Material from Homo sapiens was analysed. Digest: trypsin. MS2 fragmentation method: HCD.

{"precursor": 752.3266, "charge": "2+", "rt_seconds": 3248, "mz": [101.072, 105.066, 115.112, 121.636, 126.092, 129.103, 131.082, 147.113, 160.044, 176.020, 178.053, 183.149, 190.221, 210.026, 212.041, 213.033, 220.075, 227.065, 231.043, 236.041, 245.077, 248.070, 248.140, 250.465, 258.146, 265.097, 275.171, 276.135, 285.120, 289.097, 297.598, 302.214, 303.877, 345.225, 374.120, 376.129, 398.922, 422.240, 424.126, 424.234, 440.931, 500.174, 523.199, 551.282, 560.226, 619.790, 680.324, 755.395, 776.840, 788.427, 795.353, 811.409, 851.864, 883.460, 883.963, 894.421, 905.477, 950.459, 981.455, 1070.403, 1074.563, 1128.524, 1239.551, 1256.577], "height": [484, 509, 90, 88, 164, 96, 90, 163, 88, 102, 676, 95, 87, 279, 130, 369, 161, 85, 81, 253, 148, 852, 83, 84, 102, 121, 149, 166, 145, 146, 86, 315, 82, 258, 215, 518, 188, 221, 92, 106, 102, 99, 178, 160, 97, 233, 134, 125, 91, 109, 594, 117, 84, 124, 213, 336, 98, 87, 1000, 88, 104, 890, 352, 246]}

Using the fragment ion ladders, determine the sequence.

The precursor has m/z 752.3266 and charge 2+, which gives a neutral mass of 1502.639 Da.

Reading the y ions from the C-terminus, with water plus a proton (19.018) as the start:
y1 147.113: +128.095 = K
y2 275.171: +128.058 = Q
y3 422.240: +147.069 = F
y4 551.282: +129.042 = E
y5 680.324: +129.042 = E
y6 795.353: +115.029 = D
y7 894.421: +99.068 = V
y8 981.455: +87.034 = S
y9 1128.524: +147.069 = F
y10 1256.577: +128.053 = Q
Delta mass, final y ion to intact peptide (MH+): 247.07 = tentatively C(+57.02) + S, order unknown

Starting from a proton (1.007), the b series reads from the N-terminus:
b2 248.070: +247.063 = tentatively C(+57.02) + S, order unknown
b3 376.129: +128.059 = Q
b4 523.199: +147.070 = F

These steps get as far as <gap 247.063>QFSVDEEFQK, leaving the gaps open.

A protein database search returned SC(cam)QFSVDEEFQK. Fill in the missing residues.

SC(cam) accounts for the 247.063 gap (calc. 247.063).
Whole peptide: calculated 1502.635 Da, measured 1502.639.

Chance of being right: 99%
Identified fragments:
* 101.072 = Imm-Q
* 129.103 = y1-H2O
* 147.113 = y1
* 220.075 = a2
* 227.065 = int(DE-H2O)
* 245.077 = int(DE)
* 248.070 = b2
* 248.140 = int(QF-CO)
* 258.146 = y2-NH3
* 275.171 = y2
* 276.135 = int(QF)
* 289.097 = int(C(cam)Q)
* 374.120 = int(DEE)
* 376.129 = b3
* 422.240 = y3
* 523.199 = b4
* 551.282 = y4
* 619.790 = y10-H2O++
* 680.324 = y5
* 795.353 = y6
* 894.421 = y7
* 981.455 = y8
* 1128.524 = y9
* 1239.551 = y10-NH3
* 1256.577 = y10